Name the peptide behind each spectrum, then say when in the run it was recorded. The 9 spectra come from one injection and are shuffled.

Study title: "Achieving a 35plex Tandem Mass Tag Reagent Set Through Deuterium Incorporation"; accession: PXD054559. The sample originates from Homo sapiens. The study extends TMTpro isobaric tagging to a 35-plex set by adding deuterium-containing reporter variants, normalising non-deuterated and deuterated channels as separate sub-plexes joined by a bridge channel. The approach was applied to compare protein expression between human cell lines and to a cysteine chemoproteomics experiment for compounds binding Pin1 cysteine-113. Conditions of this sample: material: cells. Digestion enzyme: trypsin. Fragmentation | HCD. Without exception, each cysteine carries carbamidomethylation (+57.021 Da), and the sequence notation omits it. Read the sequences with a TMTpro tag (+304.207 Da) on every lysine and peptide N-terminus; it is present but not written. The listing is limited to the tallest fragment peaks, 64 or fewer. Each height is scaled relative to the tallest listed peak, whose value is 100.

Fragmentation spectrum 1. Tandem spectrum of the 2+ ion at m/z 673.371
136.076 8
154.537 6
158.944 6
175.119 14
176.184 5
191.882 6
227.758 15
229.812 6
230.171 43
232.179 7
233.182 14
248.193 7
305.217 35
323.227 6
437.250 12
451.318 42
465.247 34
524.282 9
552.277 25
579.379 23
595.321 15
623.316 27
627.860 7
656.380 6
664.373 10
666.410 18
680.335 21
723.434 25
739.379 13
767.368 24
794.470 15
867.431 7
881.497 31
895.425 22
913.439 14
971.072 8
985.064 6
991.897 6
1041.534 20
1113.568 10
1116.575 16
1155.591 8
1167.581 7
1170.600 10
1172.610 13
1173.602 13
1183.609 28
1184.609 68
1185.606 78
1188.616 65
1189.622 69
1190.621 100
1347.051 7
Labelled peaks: 451.318 y1 +K, 579.379 y2 +Q, 666.410 y3 +S, 723.434 y4 +G, 794.470 y5 +A, 881.497 y6 +S, 465.247 b1 +C, 552.277 b2 +S, 623.316 b3 +A, 680.335 b4 +G, 767.368 b5 +S, 895.425 b6 +Q, 437.250 a1, 524.282 a2, 595.321 a3, 867.431 a6, 664.373 precursor-18^2, 305.217 whole tag
Sequences that fit:
- CSAGSQK	0.99
tR = 10.2 min

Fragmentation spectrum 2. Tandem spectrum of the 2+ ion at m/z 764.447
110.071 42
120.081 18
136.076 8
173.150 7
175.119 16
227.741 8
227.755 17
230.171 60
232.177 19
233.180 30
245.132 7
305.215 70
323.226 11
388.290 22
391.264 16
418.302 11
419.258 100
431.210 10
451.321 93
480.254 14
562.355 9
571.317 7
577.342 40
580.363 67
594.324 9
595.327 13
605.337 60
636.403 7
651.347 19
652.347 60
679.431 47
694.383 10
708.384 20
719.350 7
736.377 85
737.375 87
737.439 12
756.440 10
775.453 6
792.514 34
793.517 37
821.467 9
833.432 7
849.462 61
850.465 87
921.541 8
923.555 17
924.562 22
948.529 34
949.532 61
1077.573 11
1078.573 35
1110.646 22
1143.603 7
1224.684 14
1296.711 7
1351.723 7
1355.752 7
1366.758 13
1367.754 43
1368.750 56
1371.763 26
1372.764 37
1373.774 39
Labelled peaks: 451.321 y1 +K, 580.363 y2 +E, 679.431 y3 +V, 792.514 y4 +L, 923.555 y5 +M, 419.258 b1 +N, 605.337 b2 +W, 736.377 b3 +M, 849.462 b4 +L, 948.529 b5 +V, 1077.573 b6 +E, 562.355 y2-18, 719.350 b3-17, 391.264 a1, 577.342 a2, 708.384 a3, 821.467 a4, 431.210 internal-WML, 305.215 whole tag
Sequences that fit:
- NWMLVEK	0.99
tR = 61.9 min

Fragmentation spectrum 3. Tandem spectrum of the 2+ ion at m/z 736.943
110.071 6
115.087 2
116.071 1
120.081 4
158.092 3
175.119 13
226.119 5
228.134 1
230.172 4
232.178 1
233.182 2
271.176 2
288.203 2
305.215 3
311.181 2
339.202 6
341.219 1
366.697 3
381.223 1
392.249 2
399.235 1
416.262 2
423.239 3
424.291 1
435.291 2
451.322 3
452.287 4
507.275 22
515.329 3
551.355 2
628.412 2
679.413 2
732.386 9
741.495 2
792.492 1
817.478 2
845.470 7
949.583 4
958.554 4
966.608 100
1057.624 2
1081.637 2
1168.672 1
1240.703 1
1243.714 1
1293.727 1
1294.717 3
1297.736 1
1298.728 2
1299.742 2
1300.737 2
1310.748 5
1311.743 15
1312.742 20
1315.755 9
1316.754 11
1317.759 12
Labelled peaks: 175.119 y1 +R, 288.203 y2 +L, 416.262 y3 +Q, 515.329 y4 +V, 628.412 y5 +I, 741.495 y6 +L, 966.608 y8 +PQ, 1081.637 y9 +D, 392.249 b1 +S, 507.275 b2 +D, 732.386 b4 +PQ, 845.470 b5 +L, 958.554 b6 +I, 1057.624 b7 +V, 158.092 y1-17, 271.176 y2-17, 399.235 y3-17, 949.583 y8-17, 817.478 a5, 226.119 internal-PQ, 228.134 internal-VQ, 339.202 internal-PQL, 341.219 internal-IVQ, 452.287 internal-PQLI, 551.355 internal-PQLIV, 679.413 internal-PQLIVQ, 305.215 whole tag
Sequences that fit:
- SDPQLIVQLR	0.99
tR = 54.3 min

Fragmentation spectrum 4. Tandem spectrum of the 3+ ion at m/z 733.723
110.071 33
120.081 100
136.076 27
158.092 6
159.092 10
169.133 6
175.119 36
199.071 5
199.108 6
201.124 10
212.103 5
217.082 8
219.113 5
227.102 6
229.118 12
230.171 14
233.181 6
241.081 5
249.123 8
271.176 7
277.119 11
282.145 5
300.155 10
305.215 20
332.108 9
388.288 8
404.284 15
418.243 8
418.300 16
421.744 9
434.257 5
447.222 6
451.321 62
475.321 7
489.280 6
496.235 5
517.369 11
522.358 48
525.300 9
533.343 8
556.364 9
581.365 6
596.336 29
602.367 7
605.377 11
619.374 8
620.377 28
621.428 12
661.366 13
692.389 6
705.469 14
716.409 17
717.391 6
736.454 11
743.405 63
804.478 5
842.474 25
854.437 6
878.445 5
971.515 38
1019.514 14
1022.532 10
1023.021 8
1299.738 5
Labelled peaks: 451.321 y1 +K, 522.358 y2 +A, 621.428 y3 +V, 736.454 y4 +D, 525.300 b2 +GY, 596.336 b3 +A, 743.405 b4 +F, 842.474 b5 +V, 971.515 b6 +E, 199.071 internal-ES-18, 201.124 internal-VE-28, 217.082 internal-ES, 219.113 internal-AF, 229.118 internal-VE, 249.123 internal-EF-28, 277.119 internal-EF, 332.108 internal-SED, 447.222 internal-AFVE, 120.081 Imm-F, 136.076 Imm-Y, 305.215 whole tag
Sequences that fit:
- GYAFVEFESEDVAK	0.99
tR = 74.9 min

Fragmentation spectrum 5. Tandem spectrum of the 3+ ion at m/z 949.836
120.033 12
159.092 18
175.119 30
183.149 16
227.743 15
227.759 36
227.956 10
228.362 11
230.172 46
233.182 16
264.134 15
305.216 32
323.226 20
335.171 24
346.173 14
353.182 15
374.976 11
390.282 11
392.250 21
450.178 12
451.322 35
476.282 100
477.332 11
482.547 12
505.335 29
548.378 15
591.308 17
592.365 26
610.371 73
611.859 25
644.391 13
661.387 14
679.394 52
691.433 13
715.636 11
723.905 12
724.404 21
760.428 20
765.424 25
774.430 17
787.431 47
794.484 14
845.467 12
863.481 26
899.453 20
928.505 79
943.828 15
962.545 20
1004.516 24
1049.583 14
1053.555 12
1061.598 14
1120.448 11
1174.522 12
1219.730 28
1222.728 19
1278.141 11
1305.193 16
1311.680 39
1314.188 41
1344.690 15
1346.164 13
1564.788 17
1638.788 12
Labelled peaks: 175.119 y1 +R, 476.282 y4 +LST, 591.308 y5 +D, 787.431 y7 +PV, 1219.730 y8 +K, 610.371 y8^2, 392.250 b1 +S, 505.335 b2 +I, 592.365 b3 +S, 679.394 b4 +S, 863.481 b6 +PS, 962.545 b7 +V, 1049.583 b8 +S, 346.173 y3-17, 661.387 b4-18, 845.467 b6-18, 1278.141 b19-17^2, 477.332 a2, 928.505 precursor-64^3, 943.828 precursor-18^3, 305.216 whole tag
Sequences that fit:
- SISSPSVSSETM(+15.99)DKPVDLSTR	0.99
tR = 43.8 min

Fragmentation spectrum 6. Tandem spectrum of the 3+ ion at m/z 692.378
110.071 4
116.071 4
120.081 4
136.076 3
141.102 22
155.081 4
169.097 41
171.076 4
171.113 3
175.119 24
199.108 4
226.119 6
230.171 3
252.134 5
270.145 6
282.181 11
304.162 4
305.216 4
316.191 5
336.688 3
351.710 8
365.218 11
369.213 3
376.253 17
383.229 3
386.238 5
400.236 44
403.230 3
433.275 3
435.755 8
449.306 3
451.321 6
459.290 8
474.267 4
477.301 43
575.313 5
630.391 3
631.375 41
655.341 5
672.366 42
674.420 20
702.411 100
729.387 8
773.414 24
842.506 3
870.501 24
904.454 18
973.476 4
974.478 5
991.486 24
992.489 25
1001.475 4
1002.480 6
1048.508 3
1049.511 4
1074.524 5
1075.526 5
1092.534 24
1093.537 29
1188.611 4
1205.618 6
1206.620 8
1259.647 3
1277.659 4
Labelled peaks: 175.119 y1 +R, 304.162 y2 +E, 403.230 y3 +V, 474.267 y4 +A, 575.313 y5 +T, 672.366 y6 +P, 336.688 y6^2, 773.414 y7 +T, 904.454 y8 +M, 991.486 y9 +S, 1092.534 y10 +T, 1205.618 y11 +L, 376.253 b1 +A, 477.301 b2 +T, 631.375 b4 +PG, 702.411 b5 +A, 870.501 b7 +PA, 655.341 y6-17, 973.476 y9-18, 1074.524 y10-18, 459.290 b2-18, 449.306 a2, 674.420 a5, 842.506 a7, 141.102 internal-AP-28, 155.081 internal-PG, 169.097 internal-AP, 171.113 internal-AV, 199.108 internal-TP, 226.119 internal-PGA, 252.134 internal-PTA-18, 270.145 internal-PTA, 282.181 internal-PAL, 369.213 internal-PTAV, 383.229 internal-PALT, 305.216 whole tag, 974.478 y9-18 isotope, 992.489 y9 isotope, 1075.526 y10-18 isotope, 1093.537 y10 isotope, 1206.620 y11 isotope
Sequences that fit:
- ATPGAPALTSMTPTAVER	0.99
tR = 53.9 min

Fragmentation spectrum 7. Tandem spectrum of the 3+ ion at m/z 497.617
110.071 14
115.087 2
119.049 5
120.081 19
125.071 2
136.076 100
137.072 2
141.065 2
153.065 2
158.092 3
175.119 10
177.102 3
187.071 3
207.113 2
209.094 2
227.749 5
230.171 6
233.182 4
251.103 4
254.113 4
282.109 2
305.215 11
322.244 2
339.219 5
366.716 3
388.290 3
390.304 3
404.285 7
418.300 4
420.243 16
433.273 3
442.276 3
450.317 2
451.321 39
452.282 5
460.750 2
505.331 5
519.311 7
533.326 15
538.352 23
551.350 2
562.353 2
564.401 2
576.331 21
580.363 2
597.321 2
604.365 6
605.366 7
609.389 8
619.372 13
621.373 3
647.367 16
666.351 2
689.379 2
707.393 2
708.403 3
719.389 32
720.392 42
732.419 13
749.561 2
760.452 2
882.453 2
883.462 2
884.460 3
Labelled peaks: 451.321 y1 +K, 538.352 y2 +S, 609.389 y3 +A, 420.243 b1 +D, 533.326 b2 +L, 604.365 b3 +A, 719.389 b4 +D, 882.453 b5 +Y, 505.331 a2, 187.071 internal-AD, 136.076 Imm-Y, 305.215 whole tag, 883.462 b5 isotope
Sequences that fit:
- DLADYASK	0.99
tR = 38.7 min

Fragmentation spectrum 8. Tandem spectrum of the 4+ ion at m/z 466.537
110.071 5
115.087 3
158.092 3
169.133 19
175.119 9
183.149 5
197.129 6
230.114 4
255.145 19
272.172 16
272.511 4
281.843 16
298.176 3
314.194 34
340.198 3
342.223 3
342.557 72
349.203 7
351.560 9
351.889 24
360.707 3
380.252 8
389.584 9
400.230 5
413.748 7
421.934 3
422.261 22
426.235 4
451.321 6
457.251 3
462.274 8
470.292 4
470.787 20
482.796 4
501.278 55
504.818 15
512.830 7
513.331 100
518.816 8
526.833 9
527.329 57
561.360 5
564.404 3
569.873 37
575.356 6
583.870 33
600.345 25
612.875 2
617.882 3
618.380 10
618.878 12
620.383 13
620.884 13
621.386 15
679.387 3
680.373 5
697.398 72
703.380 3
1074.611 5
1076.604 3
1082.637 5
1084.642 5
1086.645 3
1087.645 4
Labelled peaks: 175.119 y1 +R, 272.172 y2 +P, 400.230 y3 +Q, 501.278 y4 +T, 600.345 y5 +V, 697.398 y6 +P, 349.203 y6^2, 422.261 b4^2, 281.843 b4^3, 470.787 b5^2 +P, 314.194 b5^3, 527.329 b6^2 +I, 351.889 b6^3, 583.870 b7^2 +I, 389.584 b7^3, 421.934 b8^3 +P, 158.092 y1-17, 255.145 y2-17, 679.387 y6-18, 680.373 y6-17, 340.198 y6-18^2, 413.748 b4-17^2, 518.816 b6-17^2, 575.356 b7-17^2, 462.274 precursor-17^4, 169.133 internal-PV-28, 197.129 internal-PV, 230.114 internal-TQ, 298.176 internal-PVT, 426.235 internal-PVTQ
Sequences that fit:
- RRPEPIIPVTQPR	0.99
tR = 25.4 min

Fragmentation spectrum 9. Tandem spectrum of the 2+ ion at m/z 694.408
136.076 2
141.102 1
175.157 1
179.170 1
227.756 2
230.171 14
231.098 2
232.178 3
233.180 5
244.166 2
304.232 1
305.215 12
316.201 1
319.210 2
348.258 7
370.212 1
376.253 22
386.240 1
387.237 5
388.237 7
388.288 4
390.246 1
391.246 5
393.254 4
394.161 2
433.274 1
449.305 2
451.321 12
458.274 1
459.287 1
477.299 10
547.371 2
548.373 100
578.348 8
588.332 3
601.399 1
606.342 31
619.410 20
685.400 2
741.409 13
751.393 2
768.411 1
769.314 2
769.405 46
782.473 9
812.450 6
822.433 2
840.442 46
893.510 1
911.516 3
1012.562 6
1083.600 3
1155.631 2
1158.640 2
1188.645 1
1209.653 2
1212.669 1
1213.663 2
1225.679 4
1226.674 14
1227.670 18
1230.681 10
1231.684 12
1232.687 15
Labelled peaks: 451.321 y1 +K, 548.373 y2 +P, 619.410 y3 +A, 782.473 y4 +Y, 911.516 y5 +E, 1012.562 y6 +T, 376.253 b1 +A, 477.299 b2 +T, 606.342 b3 +E, 769.405 b4 +Y, 840.442 b5 +A, 601.399 y3-18, 893.510 y5-18, 459.287 b2-18, 588.332 b3-18, 751.393 b4-18, 822.433 b5-18, 348.258 a1, 449.305 a2, 578.348 a3, 741.409 a4, 812.450 a5, 685.400 precursor-18^2, 231.098 internal-TE, 394.161 internal-TEY, 136.076 Imm-Y, 305.215 whole tag
Sequences that fit:
- ATEYAPK	0.99
tR = 21.8 min